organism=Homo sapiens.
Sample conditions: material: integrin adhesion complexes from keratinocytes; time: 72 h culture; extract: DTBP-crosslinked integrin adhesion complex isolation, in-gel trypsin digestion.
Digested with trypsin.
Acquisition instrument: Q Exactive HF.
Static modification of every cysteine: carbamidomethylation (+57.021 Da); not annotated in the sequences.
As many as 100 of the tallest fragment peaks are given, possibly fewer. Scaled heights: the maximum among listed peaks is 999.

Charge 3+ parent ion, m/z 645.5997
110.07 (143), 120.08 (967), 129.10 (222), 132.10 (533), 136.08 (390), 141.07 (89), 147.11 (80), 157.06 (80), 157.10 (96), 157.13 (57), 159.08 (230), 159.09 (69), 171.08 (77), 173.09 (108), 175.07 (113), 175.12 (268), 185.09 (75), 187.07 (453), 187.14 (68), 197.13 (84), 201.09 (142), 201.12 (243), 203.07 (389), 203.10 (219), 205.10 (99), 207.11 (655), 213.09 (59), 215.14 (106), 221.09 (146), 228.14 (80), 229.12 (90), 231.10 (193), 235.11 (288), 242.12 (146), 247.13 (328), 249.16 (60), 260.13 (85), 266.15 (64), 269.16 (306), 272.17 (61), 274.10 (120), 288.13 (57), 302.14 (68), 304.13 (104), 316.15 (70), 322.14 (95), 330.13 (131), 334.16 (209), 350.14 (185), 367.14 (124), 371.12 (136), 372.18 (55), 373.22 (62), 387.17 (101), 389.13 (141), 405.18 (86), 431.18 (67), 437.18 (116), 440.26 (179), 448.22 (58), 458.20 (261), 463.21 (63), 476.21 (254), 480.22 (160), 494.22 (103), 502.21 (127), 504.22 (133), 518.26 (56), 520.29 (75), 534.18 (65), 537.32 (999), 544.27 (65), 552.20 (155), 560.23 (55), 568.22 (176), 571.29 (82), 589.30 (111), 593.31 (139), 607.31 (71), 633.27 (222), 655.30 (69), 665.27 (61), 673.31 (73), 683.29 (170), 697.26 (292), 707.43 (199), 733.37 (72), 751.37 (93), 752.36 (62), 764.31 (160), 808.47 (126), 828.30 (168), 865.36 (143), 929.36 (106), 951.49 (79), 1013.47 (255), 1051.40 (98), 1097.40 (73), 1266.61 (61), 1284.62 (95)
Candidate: TEAEELFGETMEMM(+15.99)DR
Certainty: 0.80
Next best: TEAEELFGETMEM(+15.99)MDR, 0.20
Source protein: Laminin subunit beta-3 (LAMB3, Q13751) | Species: Homo sapiens | Observed mass: 1933.777 Da
Peak labels for the leading candidate: 175.12 (y1), 437.18 (y3), 568.22 (y4), 697.26 (y5), 828.30 (y6), 929.36 (y7), 231.10 (b2), 302.14 (b3), 431.18 (b4), 560.23 (b5), 673.31 (b6), 504.22 (y4-CH4SO), 633.27 (y5-CH4SO), 764.31 (y6-CH4SO), 865.36 (y7-CH4SO), 1097.40 (y9-H2O), 213.09 (b2-H2O), 655.30 (b6-H2O), 203.10 (a2), 120.08 (immonium F)